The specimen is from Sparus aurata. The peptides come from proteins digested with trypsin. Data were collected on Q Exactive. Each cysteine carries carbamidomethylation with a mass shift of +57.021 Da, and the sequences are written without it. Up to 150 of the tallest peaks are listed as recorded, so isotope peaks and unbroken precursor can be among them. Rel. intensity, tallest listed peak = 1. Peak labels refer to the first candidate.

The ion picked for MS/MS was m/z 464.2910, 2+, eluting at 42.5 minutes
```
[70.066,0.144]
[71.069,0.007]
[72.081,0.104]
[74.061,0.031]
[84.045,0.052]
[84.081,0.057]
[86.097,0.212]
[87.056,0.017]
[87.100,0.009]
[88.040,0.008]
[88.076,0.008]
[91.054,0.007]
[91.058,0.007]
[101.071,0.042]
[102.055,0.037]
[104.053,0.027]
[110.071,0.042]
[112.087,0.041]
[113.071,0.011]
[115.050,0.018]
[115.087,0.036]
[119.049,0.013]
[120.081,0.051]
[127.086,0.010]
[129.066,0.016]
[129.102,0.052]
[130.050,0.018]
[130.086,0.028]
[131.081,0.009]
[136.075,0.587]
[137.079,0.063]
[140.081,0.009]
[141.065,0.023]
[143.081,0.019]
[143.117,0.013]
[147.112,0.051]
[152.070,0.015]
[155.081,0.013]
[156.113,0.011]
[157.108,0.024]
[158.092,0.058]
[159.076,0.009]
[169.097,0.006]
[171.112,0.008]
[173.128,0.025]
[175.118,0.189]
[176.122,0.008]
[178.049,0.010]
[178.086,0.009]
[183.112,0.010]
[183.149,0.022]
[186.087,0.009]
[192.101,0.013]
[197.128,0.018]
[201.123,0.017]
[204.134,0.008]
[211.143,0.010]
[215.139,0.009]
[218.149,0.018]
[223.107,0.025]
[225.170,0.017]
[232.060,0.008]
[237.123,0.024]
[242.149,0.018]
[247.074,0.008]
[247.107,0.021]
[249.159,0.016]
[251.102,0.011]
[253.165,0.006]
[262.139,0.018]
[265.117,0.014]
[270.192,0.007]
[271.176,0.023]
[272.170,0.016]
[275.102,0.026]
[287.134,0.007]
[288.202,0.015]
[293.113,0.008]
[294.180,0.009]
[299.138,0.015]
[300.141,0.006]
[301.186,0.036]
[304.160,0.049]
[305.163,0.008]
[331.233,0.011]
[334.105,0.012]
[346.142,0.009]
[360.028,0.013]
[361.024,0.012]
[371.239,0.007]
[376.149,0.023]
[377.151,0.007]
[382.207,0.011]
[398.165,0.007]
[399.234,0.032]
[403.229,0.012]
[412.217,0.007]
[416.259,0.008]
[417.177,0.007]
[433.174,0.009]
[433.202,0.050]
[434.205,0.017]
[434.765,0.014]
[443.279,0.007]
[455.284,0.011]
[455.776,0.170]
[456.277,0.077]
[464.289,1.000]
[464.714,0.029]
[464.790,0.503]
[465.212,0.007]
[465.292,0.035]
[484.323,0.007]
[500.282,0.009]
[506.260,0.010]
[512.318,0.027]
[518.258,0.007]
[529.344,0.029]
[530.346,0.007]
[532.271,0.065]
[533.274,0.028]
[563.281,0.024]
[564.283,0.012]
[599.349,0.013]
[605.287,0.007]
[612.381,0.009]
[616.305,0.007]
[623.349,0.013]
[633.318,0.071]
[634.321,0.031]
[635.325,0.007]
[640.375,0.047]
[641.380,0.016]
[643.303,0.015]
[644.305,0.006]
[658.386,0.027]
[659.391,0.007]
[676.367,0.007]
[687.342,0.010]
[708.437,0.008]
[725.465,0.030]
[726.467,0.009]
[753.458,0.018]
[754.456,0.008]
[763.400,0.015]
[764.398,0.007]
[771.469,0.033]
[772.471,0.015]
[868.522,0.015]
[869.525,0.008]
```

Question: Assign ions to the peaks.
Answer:
| m/z | ion |
|---|---|
| 175.118 | y1 +R |
| 288.202 | y2 +I |
| 416.259 | y3 +Q |
| 529.344 | y4 +L |
| 658.386 | y5 +E |
| 771.469 | y6 +L |
| 270.192 | b2 +RL |
| 399.234 | b3 +E |
| 512.318 | b4 +L |
| 640.375 | b5 +Q |
| 753.458 | b6 +I |
| 157.108 | y1-18 |
| 158.092 | y1-17 |
| 271.176 | y2-17 |
| 253.165 | b2-17 |
| 382.207 | b3-17 |
| 623.349 | b5-17 |
| 371.239 | a3 |
| 484.323 | a4 |
| 612.381 | a5 |
| 725.465 | a6 |
| 455.284 | precursor-18^2+ |
| 455.776 | precursor-17^2+ |
| 464.289 | precursor^2+ |
| 84.045 | imm(E-18) |
| 86.097 | imm(L/I) |
| 101.071 | imm(Q) |
| 102.055 | imm(E) |
| 112.087 | imm(R-17) |
| 87.100 | imm(L/I) 13C |
| 176.122 | y1 13C |
| 456.277 | precursor-17^2+ 13C |
| 464.790 | precursor^2+ 13C |
| 465.292 | precursor^2+ 13C2 |
| 530.346 | y4 13C |
| 641.380 | b5 13C |
| 659.391 | y5 13C |
| 726.467 | a6 13C |
| 754.456 | b6 13C |
| 772.471 | y6 13C |

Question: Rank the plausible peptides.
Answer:
* RLELQIR | 0.99

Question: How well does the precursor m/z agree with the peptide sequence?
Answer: Using the theoretical m/z of 464.2904, one obtains an error of +1.4 ppm.

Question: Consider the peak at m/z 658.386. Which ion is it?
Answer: The signal at m/z 658.386 is annotated y5: the last 5 residues (ELQIR), charge 1+.

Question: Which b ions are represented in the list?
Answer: b2, b3, b4, b5 and b6.